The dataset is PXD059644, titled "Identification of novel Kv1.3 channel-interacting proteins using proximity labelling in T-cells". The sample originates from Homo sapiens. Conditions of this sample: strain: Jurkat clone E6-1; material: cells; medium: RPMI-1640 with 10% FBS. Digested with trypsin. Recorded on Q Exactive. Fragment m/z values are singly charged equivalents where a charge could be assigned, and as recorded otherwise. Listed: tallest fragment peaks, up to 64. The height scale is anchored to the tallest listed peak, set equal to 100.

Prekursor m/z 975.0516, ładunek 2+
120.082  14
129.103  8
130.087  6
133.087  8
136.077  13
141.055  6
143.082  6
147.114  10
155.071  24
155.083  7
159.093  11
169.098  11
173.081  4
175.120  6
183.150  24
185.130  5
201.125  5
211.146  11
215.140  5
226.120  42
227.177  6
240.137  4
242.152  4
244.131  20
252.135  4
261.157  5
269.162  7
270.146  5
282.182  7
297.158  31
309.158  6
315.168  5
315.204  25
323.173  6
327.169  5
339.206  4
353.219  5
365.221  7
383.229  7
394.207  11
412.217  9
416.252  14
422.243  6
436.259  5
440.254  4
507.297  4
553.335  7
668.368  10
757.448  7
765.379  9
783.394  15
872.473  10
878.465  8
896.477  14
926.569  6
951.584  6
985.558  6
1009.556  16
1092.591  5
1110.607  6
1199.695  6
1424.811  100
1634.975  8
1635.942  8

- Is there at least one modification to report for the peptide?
  No, there is none to report.

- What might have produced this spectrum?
  AATAPIPGATLLDDLITPAK
Certainty: firm

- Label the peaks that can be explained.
  y1 +K 147.11; y3 +PA 315.20; y4 +T 416.25; y7 +DLI 757.45; y8 +D 872.47; y9 +L 985.56; y11 +TL 1199.70; y14 +PGA 1424.81; b2 +AA 143.08; b3 +T 244.13; b4 +A 315.17; b5 +P 412.22; y1-H2O 129.10; y1-NH3 130.09; y2-NH3 201.13; b3-H2O 226.12; b4-H2O 297.16; b5-H2O 394.21; b6-H2O 507.30; internal PG 155.08; internal AP 169.10; internal PI-CO 183.15; internal PI 211.15; internal TL 215.14; internal LL 227.18; internal TAP-H2O 252.14; internal TAP 270.15; internal API 282.18; internal PGAT 327.17; internal IPGA 339.21; internal PIPG 365.22; internal TAPI 383.23; internal PIPGA 436.26; internal PGATL 440.25; internal PGATLL 553.34

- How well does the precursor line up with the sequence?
  m/z calculated: 975.0513. Resulting error: +0.3 ppm.